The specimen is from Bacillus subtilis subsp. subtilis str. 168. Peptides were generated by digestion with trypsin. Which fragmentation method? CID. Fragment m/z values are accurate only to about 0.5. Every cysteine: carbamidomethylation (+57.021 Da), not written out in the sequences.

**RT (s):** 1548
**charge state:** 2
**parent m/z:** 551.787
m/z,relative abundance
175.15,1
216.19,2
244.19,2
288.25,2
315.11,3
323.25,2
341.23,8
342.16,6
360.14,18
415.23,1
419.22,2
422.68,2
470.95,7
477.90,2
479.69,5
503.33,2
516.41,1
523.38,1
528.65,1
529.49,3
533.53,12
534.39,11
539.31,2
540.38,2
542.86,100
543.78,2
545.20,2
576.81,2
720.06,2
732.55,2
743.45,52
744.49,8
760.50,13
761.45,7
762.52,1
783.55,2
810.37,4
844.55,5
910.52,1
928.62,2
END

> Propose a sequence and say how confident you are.
GSNTPINMIR 0.99

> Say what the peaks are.
y3: 419.22
y4: 533.53
y6: 743.45
y7: 844.55
b4: 360.14
y8-H2O++: 470.95
p-H2O++: 542.86
y6 isotope: 744.49